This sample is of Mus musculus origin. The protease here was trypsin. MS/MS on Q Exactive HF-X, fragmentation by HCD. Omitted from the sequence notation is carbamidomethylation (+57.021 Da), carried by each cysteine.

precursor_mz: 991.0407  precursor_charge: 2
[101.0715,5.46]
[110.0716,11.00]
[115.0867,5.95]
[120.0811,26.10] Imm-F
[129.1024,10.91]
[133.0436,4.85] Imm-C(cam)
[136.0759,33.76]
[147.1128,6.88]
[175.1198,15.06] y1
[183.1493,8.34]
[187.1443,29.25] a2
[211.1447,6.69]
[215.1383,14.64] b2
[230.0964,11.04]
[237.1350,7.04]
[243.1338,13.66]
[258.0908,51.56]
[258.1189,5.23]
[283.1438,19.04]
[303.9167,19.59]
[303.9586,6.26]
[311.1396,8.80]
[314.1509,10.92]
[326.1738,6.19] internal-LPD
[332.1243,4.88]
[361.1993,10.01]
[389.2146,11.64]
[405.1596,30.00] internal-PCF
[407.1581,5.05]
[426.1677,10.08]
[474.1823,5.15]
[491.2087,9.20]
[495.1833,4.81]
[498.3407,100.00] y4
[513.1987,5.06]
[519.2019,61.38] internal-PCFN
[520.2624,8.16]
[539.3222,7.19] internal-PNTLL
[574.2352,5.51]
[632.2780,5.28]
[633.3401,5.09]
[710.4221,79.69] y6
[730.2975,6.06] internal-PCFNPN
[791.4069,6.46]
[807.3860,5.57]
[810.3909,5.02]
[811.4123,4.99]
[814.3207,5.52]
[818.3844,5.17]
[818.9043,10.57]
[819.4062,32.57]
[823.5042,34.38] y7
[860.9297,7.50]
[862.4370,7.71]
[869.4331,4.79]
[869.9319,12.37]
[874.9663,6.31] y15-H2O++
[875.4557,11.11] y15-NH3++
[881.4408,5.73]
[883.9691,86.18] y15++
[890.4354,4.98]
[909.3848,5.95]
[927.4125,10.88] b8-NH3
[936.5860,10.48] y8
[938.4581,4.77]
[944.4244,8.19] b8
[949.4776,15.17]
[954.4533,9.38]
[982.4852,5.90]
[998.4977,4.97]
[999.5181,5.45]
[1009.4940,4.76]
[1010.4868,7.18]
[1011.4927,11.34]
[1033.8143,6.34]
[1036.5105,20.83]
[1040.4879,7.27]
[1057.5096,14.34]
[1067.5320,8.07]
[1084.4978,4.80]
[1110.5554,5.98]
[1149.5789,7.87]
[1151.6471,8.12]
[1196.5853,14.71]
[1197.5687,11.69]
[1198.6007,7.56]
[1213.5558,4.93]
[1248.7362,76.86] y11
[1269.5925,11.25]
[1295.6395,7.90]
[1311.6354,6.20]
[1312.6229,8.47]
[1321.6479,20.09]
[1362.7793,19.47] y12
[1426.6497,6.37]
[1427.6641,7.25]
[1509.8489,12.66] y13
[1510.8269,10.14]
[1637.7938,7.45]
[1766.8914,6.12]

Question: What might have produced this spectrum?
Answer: TIPCFNPNTLLPDPLLR, very likely
Probably mixed in: YFDSFGDLSSASAIMGNAK, 2+, precursor 990.96. Ions: 147.1128 y1, 311.1396 b2, 389.2146 y4, 426.1677 b3, 513.1987 b4, 633.3401 y6, 791.4069 y8, 949.4776 y10, 1036.5105 y11, 1321.6479 y14